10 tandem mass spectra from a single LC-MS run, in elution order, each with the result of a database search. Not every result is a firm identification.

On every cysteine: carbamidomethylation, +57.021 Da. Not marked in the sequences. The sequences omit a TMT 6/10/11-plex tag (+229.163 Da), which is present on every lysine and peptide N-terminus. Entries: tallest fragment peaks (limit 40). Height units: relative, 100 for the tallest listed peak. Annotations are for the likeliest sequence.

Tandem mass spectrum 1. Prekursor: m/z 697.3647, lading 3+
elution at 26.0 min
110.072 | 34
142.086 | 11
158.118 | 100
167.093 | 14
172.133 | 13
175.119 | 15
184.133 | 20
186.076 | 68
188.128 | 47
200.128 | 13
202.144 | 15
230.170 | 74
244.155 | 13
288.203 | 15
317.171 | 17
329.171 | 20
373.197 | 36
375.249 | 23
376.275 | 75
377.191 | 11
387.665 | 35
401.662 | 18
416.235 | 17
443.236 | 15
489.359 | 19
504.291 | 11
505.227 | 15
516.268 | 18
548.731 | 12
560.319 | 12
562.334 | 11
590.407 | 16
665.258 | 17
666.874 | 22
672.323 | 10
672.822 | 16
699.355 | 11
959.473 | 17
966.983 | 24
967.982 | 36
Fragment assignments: y1 376.275, y2 489.359, y3 590.407, b2 416.235, b8(2+) 516.268, whole tag 230.170
Candidates:
1. GETSGRVDD[Dehydrated]NEETIK: 0.30

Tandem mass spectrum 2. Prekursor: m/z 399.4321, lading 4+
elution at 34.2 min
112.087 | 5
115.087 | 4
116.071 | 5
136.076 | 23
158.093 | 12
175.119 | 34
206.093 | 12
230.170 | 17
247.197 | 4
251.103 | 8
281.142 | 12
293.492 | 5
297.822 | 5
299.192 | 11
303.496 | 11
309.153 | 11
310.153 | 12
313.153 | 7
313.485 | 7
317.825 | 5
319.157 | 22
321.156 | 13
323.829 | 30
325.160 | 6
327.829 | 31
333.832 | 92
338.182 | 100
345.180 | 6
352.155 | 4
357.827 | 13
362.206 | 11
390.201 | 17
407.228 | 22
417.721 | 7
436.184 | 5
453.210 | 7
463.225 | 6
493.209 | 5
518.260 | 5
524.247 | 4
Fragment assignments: y1 175.119, y2 338.182, y3 453.210, y4 524.247, b1 390.201, b2 518.260, y1-NH3 158.093, y2-NH3 321.156, y3-NH3 436.184, a1 362.206, imm. R-NH3 112.087, imm. Y 136.076, whole tag 230.170
Candidates:
1. CQTLVSDADYR with a calcium ion in place of two protons (+37.947 Da) (unlocalised): 0.90
From protein: Nebulin (Neb, A0A571BF58)

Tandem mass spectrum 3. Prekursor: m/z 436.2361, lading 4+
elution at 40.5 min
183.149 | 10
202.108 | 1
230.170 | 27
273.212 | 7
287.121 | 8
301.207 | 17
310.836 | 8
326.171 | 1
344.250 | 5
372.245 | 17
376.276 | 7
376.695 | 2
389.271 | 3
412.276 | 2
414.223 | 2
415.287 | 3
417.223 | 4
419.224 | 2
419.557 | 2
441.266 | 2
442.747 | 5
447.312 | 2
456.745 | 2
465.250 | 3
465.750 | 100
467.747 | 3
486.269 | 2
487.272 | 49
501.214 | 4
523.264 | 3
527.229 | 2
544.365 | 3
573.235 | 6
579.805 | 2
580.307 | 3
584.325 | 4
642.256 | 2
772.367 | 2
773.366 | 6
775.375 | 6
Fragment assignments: none made
Candidates: unknown

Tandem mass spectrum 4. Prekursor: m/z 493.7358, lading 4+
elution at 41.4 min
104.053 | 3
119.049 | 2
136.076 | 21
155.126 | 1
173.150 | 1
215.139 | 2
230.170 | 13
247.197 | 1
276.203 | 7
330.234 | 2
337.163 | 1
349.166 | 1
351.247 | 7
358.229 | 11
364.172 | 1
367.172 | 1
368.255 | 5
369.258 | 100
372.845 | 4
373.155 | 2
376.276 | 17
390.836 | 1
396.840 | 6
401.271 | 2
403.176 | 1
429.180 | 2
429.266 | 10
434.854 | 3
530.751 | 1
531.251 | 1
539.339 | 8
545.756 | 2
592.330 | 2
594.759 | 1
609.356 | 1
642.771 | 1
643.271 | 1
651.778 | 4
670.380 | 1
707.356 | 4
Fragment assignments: y1 376.276, y2 539.339, y3 670.380, b1 358.229, b2 429.266, b3 592.330, b4 707.356, a1 330.234, a2 401.271, imm. M 104.053, imm. Y 136.076, whole tag 230.170
Candidates:
1. QAYDLQSDNMYK with a calcium ion in place of two protons (+37.947 Da); the site is not settled: 0.90
From protein: Nebulin (Neb, A0A571BF58)

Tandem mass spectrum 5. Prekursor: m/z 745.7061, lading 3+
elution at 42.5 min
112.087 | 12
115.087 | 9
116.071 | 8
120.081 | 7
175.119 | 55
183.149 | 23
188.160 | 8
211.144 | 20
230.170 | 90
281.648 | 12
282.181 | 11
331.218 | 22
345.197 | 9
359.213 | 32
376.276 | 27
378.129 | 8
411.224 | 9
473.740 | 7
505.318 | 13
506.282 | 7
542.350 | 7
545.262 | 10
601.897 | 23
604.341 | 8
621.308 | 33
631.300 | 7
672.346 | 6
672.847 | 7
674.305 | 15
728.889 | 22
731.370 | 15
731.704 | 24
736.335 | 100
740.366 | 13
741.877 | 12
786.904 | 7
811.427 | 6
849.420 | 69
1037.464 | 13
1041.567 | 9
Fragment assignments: y1 175.119, y2 331.218, y4(2+) 281.648, b1 359.213, b2 506.282, b3 621.308, b4 736.335, b5 849.420, y4-NH3 545.262, y5-NH3 674.305, y12-NH3(2+) 741.877, internal LP-CO 183.149, internal LP 211.144, internal PLA 282.181, internal FDD 378.129, internal PLAE 411.224, imm. R-NH3 112.087, imm. F 120.081, whole tag 230.170
Candidates:
1. EFDDLPLAEQ[Deamidated]REACRR: 0.85
PTMs: deamidation on Q10
From protein: Sarcoplasmic/endoplasmic reticulum calcium ATPase 1 (Atp2a1, Q8R429)

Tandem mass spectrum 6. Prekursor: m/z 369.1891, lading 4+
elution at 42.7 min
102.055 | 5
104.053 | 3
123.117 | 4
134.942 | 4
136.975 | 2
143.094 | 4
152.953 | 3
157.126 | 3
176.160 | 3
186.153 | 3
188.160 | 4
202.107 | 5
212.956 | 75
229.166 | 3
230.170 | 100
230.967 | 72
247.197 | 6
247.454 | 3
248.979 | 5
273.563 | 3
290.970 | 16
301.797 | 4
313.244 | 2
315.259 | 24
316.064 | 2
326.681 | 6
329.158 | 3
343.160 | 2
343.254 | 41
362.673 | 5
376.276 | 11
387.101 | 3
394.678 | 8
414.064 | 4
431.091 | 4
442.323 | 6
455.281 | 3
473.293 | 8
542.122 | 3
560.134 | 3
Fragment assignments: y1 376.276, y3(2+) 329.158, y4(2+) 394.678, b1 343.254, b2 442.323, y2-NH3 473.293, a1 315.259, internal DME[Cation:Ca] 414.064, imm. E 102.055, imm. M 104.053, whole tag 230.170
Candidates:
1. LVEDMENK with a calcium ion in place of two protons (+37.947 Da) (unlocalised): 0.90
From protein: F-actin-capping protein subunit beta (Capzb, P47757)

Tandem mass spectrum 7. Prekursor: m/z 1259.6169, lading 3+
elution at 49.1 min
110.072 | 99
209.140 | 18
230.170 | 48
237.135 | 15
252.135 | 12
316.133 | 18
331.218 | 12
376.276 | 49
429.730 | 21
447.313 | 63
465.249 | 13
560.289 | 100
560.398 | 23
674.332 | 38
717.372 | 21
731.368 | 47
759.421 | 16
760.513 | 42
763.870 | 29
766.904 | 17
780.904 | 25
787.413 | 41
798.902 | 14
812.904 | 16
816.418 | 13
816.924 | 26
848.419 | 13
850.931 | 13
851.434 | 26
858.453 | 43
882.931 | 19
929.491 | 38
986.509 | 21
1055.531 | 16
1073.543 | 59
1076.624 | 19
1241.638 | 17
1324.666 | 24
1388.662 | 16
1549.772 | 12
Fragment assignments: y1 376.276, y2 447.313, y3 560.398, y5 760.513, y8 1076.624, y12 1549.772, b1 331.218, b3 560.289, b5 674.332, b6 787.413, b7 858.453, b8 929.491, b9 986.509, b10 1073.543, b12 1241.638, b13 1388.662, b15(2+) 812.904, b16(2+) 848.419, b10-H2O 1055.531, b13-CH4SO 1324.666, b17-H2O(2+) 882.931, a6 759.421, internal HV-CO 209.140, internal HV 237.135, internal PAM[Oxidation] 316.133, imm. H 110.072, whole tag 230.170
Candidates:
1. TNDGGLAAGSPAM[Oxidation]HVASFAPEPCTDNSDSLIAK isolated at M+1: 0.95
PTMs: oxidation on M13
From protein: A-kinase anchor protein 8 (Akap8, Q9DBR0)

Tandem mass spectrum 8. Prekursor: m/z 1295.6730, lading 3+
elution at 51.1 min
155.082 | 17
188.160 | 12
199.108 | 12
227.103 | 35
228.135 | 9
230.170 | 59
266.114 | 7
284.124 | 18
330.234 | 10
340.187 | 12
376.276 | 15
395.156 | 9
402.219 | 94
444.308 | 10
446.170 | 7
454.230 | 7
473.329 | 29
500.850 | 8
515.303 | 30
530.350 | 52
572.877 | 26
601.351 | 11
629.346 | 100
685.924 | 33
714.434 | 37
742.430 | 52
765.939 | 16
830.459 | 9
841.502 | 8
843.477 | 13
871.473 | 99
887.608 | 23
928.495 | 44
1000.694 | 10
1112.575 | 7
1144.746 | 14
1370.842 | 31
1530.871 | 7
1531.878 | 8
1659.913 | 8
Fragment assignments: y1 376.276, y2 473.329, y3 530.350, y4 887.608, y4(2+) 444.308, y5 1000.694, y5(2+) 500.850, y7 1144.746, y7(2+) 572.877, y9 1370.842, y9(2+) 685.924, y10 1530.871, y10(2+) 765.939, y11 1659.913, y11(2+) 830.459, b2 402.219, b3 515.303, b4 629.346, b5 742.430, b6 871.473, b7 928.495, b9 1112.575, a4 601.351, a5 714.434, a6 843.477, internal GP 155.082, internal PE-CO 199.108, internal PE 227.103, internal IN 228.135, internal EGP-H2O 266.114, internal EGP 284.124, internal PEL 340.187, internal PSM[Oxidation]N 446.170, internal PELN 454.230, internal PEGSLK 841.502, whole tag 230.170, y10 M+1 1531.878
Candidates:
1. GDINIEGPSM[Oxidation]NIEGPELNVECPEGSLKGPK isolated at M+1: 0.80
2. GDINIEGPSMNIEGP[Oxidation]ELNVECPEGSLKGPK isolated at M+1: 0.05
3. GDINIEGPSM[Oxidation]NIEGPELN[Deamidated]VECPEGSLKGPK: 0.05
4. GDINIEGPSM[Oxidation]N[Deamidated]IEGPELNVECPEGSLKGPK: 0.05
From protein: AHNAK nucleoprotein (Ahnak, E9Q616)

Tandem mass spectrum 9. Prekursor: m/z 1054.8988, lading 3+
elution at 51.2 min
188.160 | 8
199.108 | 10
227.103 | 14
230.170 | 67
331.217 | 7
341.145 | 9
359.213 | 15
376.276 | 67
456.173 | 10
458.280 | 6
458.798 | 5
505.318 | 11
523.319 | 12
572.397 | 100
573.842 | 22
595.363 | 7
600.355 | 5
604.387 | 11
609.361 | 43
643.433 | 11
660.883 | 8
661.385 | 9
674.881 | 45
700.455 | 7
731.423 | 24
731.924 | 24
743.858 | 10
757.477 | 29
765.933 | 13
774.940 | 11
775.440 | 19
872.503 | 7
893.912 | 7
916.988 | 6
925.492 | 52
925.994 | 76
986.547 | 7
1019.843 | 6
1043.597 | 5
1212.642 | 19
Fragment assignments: y1 376.276, y3 572.397, y4 643.433, y5 700.455, y6 757.477, y7 872.503, y8 986.547, y10 1212.642, b1 359.213, b2 458.280, b4(2+) 458.798, b5(2+) 523.319, b6(2+) 573.842, b7(2+) 609.361, b8(2+) 674.881, b9(2+) 731.423, b10(2+) 774.940, b12(2+) 925.492, b7-H2O(2+) 600.355, b10-H2O(2+) 765.933, a1 331.217, internal PE-CO 199.108, internal PE 227.103, internal PEN 341.145, internal PEND 456.173, whole tag 230.170, b9(2+) M+1 731.924, b10(2+) M+1 775.440, b12(2+) M+1 925.994
Candidates:
1. EVTKETAMLSWDVPENDGGAPVK isolated at M+2: 0.99
PTMs: only the fixed ones
From protein: Titin (Ttn, A2ASS6)

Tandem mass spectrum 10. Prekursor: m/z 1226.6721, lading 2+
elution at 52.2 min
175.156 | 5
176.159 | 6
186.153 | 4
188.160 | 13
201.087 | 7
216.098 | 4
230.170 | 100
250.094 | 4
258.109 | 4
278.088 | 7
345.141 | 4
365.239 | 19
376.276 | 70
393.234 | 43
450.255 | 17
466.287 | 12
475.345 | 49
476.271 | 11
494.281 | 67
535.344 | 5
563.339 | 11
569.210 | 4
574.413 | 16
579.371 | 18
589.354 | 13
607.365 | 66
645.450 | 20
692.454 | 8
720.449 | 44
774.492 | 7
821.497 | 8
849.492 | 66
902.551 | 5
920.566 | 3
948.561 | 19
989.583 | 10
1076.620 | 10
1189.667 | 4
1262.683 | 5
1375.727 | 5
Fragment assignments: y1 376.276, y2 475.345, y3 574.413, y4 645.450, y5 774.492, y6 902.551, y7 989.583, y9 1189.667, y11 1375.727, b1 393.234, b2 494.281, b3 607.365, b4 720.449, b5 849.492, b6 948.561, b7 1076.620, b9 1262.683, b2-H2O 476.271, b3-H2O 589.354, a1 365.239, a2 466.287, a3 579.371, a4 692.454, a5 821.497, a6 920.566, internal EA 201.087, internal SQ 216.098, internal QE 258.109, internal ESQ 345.141, whole tag 230.170
Candidates:
1. YTLIEVQGEAESQEAVVK isolated at M+1: 0.99
PTMs: only the fixed ones
From protein: Protein mono-ADP-ribosyltransferase PARP3 (Parp3, Q3ULW8)

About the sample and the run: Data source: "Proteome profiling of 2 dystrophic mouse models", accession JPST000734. The sample is from Mus musculus. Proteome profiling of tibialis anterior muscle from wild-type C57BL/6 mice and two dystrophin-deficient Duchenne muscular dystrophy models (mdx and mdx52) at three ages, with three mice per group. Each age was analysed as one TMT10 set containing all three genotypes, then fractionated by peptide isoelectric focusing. The sample: strain: C57BL/6 background; material: tibialis anterior muscle; health: mixed: healthy and Duchenne muscular dystrophy models; time: 16 weeks of age; multiplexed genotypes: wild type, mdx, mdx52 (3 mice each); fraction: IEF fraction 28. Cleavage enzyme: trypsin. Instrument = Q Exactive; fragmentation = HCD.